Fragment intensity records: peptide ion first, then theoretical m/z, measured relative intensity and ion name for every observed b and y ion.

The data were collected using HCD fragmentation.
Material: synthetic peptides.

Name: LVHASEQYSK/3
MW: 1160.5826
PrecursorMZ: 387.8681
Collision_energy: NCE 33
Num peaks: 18
147.113 57 y1
175.613 3 b3++
199.108 8 y3++
211.132 1 b4++
213.160 3 b2
234.145 100 y2
254.648 2 b5++
319.169 5 b6++
350.219 63 b3
397.208 58 y3
421.256 25 b4
475.222 26 y8++
524.757 3 y9++
525.267 14 y4
637.330 12 b6
741.341 10 y6
765.389 5 b7
812.378 24 y7

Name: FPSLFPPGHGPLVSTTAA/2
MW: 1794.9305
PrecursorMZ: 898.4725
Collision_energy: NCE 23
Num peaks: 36
161.092 2 y2
245.128 6 b2
262.140 9 y3
332.160 7 b3
363.187 6 y4
445.245 30 b4
450.219 19 y5
477.256 2 y10++
549.288 6 y6
592.313 99 b5
602.820 7 y13++
624.332 5 b12++
673.866 29 b13++
676.354 5 y14++
689.366 7 b6
717.382 12 b14++
767.906 19 b15++
776.412 3 y16++
816.446 9 y9
818.430 48 b16++
824.938 12 y17++
843.440 3 b8
853.949 92 b17++
953.505 3 y10
980.499 9 b9
1010.527 3 y11
1037.520 3 b10
1107.579 9 y12
1204.632 100 y13
1247.657 7 b12
1346.726 19 b13
1351.700 13 y14
1433.758 4 b14
1464.785 2 y15
1534.805 4 b15
1551.817 4 y16

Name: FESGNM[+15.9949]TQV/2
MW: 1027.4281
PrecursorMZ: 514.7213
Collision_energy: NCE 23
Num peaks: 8
118.086 59 y1
246.145 33 y2
277.118 100 b2
364.150 19 b3
682.250 46 b6
752.324 23 y7
783.298 31 b7
911.356 41 b8

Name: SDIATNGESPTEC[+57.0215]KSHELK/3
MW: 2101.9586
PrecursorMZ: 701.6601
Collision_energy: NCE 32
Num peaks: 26
147.113 8 y1
203.066 25 b2
260.197 20 y2
316.150 49 b3
387.187 11 b4
389.239 7 y3
488.235 3 b5
526.298 8 y4
566.277 3 y9++
613.330 11 y5
614.803 36 y10++
658.319 45 y11++
722.840 9 y12++
741.425 7 y6
751.351 61 y13++
808.373 54 y14++
858.896 89 y15++
894.415 100 y16++
901.456 14 y7
950.957 14 y17++
1030.499 9 y8
1131.546 8 y9
1228.599 49 y10
1315.631 22 y11
1444.674 3 y12
1501.695 6 y13

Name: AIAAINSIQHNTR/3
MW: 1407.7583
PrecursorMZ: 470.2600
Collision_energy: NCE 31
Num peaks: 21
175.119 21 y1
185.128 56 b2
256.166 25 b3
264.138 1 y4++
276.167 6 y2
327.203 4 b4
328.167 2 y5++
384.709 4 y6++
390.210 16 y3
428.225 15 y7++
485.247 49 y8++
527.268 35 y4
541.789 50 y9++
577.307 37 y10++
612.826 100 y11++
641.362 1 b7
655.327 48 y5
768.411 19 y6
855.443 27 y7
969.486 35 y8
1082.570 3 y9

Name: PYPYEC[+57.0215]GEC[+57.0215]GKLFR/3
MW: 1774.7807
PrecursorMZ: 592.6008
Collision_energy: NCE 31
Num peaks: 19
175.119 4 y1
261.123 26 b2
322.187 3 y2
390.713 3 y6++
435.271 5 y3
483.745 2 y8++
563.366 1 y4
563.760 10 y9++
620.388 6 y5
628.282 15 y10++
709.813 22 y11++
758.340 100 y12++
780.419 8 y6
839.871 6 y13++
909.461 2 y7
966.483 9 y8
1126.513 11 y9
1255.556 11 y10
1418.619 3 y11

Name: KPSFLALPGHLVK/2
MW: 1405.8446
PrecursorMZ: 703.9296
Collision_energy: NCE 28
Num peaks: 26
147.113 18 y1
226.155 43 b2
246.181 31 y2
313.187 4 b3
359.265 14 y3
460.255 14 b4
496.324 5 y4
524.801 85 b10++
573.340 27 b5
581.343 100 b11++
591.356 4 y11++
630.877 75 b12++
639.882 54 y12++
644.377 15 b6
650.398 97 y6
757.461 54 b7
763.482 31 y7
834.520 43 y8
911.535 9 b9
947.604 30 y9
1048.594 14 b10
1094.672 19 y10
1161.678 18 b11
1181.704 42 y11
1260.746 9 b12
1278.757 34 y12

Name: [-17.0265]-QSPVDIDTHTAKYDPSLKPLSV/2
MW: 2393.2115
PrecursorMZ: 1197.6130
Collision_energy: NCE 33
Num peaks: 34
205.118 16 y2
296.124 15 b3
318.202 6 y3
395.193 24 b4
415.255 100 y4
510.219 68 b5
543.350 44 y5
623.304 13 b6
656.434 4 y6
720.344 5 b13++
777.857 9 b14++
828.951 8 y15++
839.378 10 b8
840.519 83 y8
869.900 8 b16++
886.465 6 y16++
926.442 11 b17++
943.007 9 y17++
976.437 21 b9
990.489 30 b18++
1039.016 11 b19++
1077.485 26 b10
1118.609 5 y10
1139.073 7 b21++
1148.522 19 b11
1246.704 11 y11
1276.617 16 b12
1317.741 10 y12
1418.789 12 y13
1439.680 12 b13
1554.707 85 b14
1771.922 8 y16
1851.876 8 b17
1979.971 9 b18

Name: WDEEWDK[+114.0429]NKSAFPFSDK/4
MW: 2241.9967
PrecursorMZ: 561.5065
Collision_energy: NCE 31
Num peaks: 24
147.113 6 y1
262.140 5 y2
297.150 47 y5++
302.114 8 b2
349.172 19 y3
370.684 5 y6++
431.156 3 b3
496.240 22 y4
552.225 1 b7++
560.199 4 b4
593.293 100 y5
661.295 2 b15+++
673.294 1 b9++
686.313 1 y16+++
691.857 2 y11++
716.810 1 b10++
740.361 14 y6
749.370 4 y12++
752.329 2 b11++
811.398 6 y7
842.410 3 y13++
898.430 5 y8
906.931 1 y14++
1103.443 2 b7